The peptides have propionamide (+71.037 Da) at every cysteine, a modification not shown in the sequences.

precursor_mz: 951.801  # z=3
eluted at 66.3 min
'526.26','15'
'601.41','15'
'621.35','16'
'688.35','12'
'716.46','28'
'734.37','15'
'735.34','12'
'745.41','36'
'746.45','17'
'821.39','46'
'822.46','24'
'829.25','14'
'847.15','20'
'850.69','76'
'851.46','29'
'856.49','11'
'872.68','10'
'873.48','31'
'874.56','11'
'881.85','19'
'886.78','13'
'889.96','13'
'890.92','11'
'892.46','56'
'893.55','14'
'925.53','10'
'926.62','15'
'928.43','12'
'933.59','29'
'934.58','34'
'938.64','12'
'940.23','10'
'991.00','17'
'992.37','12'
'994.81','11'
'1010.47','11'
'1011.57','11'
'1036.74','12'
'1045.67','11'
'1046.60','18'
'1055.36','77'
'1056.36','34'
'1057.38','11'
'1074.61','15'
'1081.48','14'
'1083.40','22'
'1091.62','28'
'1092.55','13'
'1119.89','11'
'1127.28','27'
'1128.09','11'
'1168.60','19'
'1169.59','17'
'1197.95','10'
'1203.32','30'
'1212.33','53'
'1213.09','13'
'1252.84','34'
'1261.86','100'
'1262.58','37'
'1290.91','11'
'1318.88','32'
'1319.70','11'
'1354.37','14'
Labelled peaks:
- 601.41: y6
- 688.35: y7 +S
- 745.41: y8 +G
- 873.48: y9 +Q
- 1091.62: y11 +FA
- 928.43: y26^3
- 716.46: b6
- 881.85: b16^2
- 991.00: b18^2 +FA
- 1055.36: b19^2 +Q
- 1083.40: b20^2 +G
- 1127.28: b21^2 +S
- 1212.33: b23^2 +GI
- 1261.86: b24^2 +V
- 1318.88: b25^2 +N
- 1354.37: b26^2 +A
- 526.26: y5-18
- 856.49: y9-17
- 926.62: y10-18
- 1252.84: b24-18^2
- 1074.61: y11-17 or b20-18^2
- 746.45: y8 13C
- 874.56: y9 13C
- 1092.55: y11 13C
Match: ARDILM(ox)SSATDIDEEVFAQGSGIVNAK (near certain)
Modifications: oxidation on M6; Chemical formula: C120H197N33O45S; Calculated monoisotopic mass: 2852.3862 Da; Share of listed intensity explained: 46%; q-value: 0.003; Precursor neutral mass: 2852.381 Da; Order not shown by the fragments: R2-M6, S7-V16, F17-A18, G22-I23

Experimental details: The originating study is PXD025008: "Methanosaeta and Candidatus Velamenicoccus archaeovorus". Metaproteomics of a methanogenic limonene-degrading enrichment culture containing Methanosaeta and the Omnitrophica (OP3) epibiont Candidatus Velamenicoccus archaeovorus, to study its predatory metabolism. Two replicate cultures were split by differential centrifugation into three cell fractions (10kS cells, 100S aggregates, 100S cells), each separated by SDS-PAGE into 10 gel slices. Sample conditions: run type: fraction series; organism: Methanosaeta and Candidatus Velamenicoccus archaeovorus (enrichment culture); material: cells; medium: methanogenic medium with limonene as carbon source; fraction: gel slice 02. The digest was prepared with trypsin. The fragmentation method was CID, and the measurements were made on LTQ Orbitrap Velos. Fragment m/z values are accurate only to about 0.5.